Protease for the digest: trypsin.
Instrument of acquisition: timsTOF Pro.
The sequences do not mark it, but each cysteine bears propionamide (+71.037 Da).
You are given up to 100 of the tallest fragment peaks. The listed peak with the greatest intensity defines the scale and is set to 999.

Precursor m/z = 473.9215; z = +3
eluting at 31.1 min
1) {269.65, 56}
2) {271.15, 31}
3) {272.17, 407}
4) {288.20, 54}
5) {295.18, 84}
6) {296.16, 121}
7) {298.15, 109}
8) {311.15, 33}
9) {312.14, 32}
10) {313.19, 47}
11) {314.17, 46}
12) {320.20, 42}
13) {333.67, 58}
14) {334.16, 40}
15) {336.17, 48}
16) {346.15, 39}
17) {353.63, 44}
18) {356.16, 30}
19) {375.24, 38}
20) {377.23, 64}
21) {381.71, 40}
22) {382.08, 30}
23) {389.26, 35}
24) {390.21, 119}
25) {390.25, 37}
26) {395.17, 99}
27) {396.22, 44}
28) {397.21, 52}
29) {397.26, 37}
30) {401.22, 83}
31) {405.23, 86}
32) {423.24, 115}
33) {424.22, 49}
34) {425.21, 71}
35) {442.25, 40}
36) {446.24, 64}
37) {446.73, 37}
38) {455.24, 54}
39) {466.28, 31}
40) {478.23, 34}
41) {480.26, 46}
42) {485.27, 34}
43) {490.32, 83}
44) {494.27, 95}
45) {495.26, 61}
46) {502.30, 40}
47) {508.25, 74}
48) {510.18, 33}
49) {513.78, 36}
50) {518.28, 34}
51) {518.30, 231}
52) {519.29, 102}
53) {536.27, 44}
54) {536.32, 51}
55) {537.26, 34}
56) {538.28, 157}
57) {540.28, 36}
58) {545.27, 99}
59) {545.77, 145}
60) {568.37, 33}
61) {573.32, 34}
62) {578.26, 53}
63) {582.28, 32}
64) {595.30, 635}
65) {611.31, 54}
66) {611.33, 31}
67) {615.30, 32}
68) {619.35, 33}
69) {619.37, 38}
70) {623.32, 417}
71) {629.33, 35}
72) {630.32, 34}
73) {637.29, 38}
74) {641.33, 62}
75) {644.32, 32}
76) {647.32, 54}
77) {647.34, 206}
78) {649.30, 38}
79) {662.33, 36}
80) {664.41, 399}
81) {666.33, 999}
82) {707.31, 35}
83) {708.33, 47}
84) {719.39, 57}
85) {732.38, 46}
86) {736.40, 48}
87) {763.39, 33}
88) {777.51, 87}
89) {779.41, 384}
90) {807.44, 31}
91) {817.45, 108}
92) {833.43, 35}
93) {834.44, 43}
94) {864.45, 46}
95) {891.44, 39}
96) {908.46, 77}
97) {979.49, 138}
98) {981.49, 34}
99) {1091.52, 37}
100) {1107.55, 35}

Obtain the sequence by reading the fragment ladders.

With m/z 473.9215 and charge 3+, the precursor has a neutral mass of 1418.743 Da.

Here is the y series, read from the C-terminus and starting from water plus a proton (19.018):
y2 272.17: +253.15 = a gap that fits P + R (order open)
y3 401.22: +129.05 = E
y4 538.28: +137.06 = H
y5 595.30: +57.02 = G
y6 666.33: +71.03 = A
y7 779.41: +113.08 = L/I
y8 908.46: +129.05 = E
y9 979.49: +71.03 = A
y10 1107.55: +128.06 = Q
Delta (MH+ - last y): 312.20 = possibly R + R

b series, read from the N-terminus, starting from a proton (1.007):
b ion 313.19: +312.18 = possibly R + R
b ion 641.33: +328.14 = a gap, left open

Partial sequence: (312.18 Da)QAELAGHE(253.15 Da). L = Leu or Ile.

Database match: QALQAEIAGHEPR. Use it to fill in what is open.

312.18: QAL, 312.180 by calculation
253.15: PR, 253.154 by calculation
Total: 1418.727 Da calculated, 1418.743 Da from the precursor.

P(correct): 99%
Explained peaks:
y2	272.17
y3	401.22
y4	538.28
y4^2	269.65
y5	595.30
y5^2	298.15
y6	666.33
y6^2	333.67
y7	779.41
y7^2	390.21
y8	908.46
y9	979.49
y10	1107.55
b3	313.19
b6	641.33
b12^2	623.32
y5-NH3	578.26
y6-NH3	649.30
y8-NH3	891.44
y10-H2O^2	545.27
y10-NH3^2	545.77
b3-H2O	295.18
b3-NH3	296.16
b4-H2O	423.24
b4-NH3	424.22
b5-H2O	494.27
b5-NH3	495.26
b7-H2O	736.40
b8-H2O	807.44
b9-H2O	864.45
internal-AEI	314.17
internal-AGHE	395.17